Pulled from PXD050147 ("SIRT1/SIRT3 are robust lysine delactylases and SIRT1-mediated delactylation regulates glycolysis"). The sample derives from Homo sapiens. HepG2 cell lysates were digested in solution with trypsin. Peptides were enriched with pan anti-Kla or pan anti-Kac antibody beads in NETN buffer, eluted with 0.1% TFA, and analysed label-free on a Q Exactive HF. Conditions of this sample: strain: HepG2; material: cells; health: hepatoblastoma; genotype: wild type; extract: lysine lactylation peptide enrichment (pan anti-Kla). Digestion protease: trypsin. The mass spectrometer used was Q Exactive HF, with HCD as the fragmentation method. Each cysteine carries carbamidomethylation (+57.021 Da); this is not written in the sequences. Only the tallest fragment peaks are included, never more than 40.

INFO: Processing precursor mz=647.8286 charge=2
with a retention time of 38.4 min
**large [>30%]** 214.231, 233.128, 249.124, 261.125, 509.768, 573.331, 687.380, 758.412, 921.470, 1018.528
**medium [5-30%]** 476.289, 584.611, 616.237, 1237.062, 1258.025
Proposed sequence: FEPYANPTK[Lactyl]R
Confidence in the match: 90%
PTMs: lactylation on K9
Monoisotopic mass: 1293.6354 Da
Matched intensity: 79%
Bonds covered: 6 of 9
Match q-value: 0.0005
Protein: Heterogeneous nuclear ribonucleoprotein M (HNRNPM, P52272)
Protein positions: 61-70
Neutral mass: 1293.643 Da
Stretches of unproven order: F1-E2, T8-R10
Peaks accounted for: y(3) = 476.289; y(4) = 573.331; y(5) = 687.380; y(6) = 758.412; y(7) = 921.470; y(8) = 1018.528; y(8)(2+) = 509.768; a(2) = 249.124; internal PY-CO = 233.128; internal PY = 261.125